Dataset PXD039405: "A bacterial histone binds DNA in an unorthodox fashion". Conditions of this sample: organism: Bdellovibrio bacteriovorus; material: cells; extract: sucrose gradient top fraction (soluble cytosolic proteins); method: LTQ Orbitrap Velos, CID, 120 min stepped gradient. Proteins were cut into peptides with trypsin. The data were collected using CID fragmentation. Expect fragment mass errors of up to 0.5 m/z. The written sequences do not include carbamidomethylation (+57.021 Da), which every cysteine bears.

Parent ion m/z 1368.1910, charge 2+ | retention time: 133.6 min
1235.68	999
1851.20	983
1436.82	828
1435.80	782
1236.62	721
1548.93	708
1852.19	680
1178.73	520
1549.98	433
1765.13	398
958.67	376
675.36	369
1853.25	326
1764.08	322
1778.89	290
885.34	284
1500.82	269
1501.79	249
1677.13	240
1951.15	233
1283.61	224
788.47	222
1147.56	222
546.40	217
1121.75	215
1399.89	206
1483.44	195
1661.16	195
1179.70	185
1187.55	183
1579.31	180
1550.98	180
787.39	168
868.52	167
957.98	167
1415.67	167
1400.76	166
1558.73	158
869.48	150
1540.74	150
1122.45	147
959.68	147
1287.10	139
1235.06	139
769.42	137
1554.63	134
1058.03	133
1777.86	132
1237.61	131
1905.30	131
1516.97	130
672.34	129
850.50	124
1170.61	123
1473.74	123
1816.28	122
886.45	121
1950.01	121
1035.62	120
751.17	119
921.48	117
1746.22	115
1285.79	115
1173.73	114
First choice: GGEEAVENVSSQLVTGGYGLLELSQAK
Est. probability: 99%
Mods: none
Calculated mass: 2734.3661 Da
Error: +0.5 ppm
Bonds covered: 15 of 26
Protein match: ATP-binding protein of ABC transporter (gldA, Q6MP43)
Protein positions: 267-293
Taxon: Bdellovibrio bacteriovorus
Neutral mass: 2734.367 Da
Residues the ladder does not order: G1-E7, G19-L20, L23-K27
Matched peaks:
546.40  y5
672.34  b7
675.36  y6
769.42  b8-NH3
788.47  y7
868.52  b9-NH3
885.34  b9
886.45  b9 isotope
958.67  y9
959.68  y9 isotope
1121.75  y10
1170.61  b12-NH3
1178.73  y11
1179.70  y11 isotope
1187.55  b12
1235.68  y12
1236.62  y12 isotope
1283.61  b13-NH3
1399.89  b14
1400.76  b14 isotope
1435.80  y14
1436.82  y14 isotope
1500.82  b15
1501.79  b15 isotope
1540.74  b16-NH3
1548.93  y15
1549.98  y15 isotope
1677.13  y16
1764.08  y17
1765.13  y17 isotope
1777.86  b18
1851.20  y18
1852.19  y18 isotope
1950.01  y19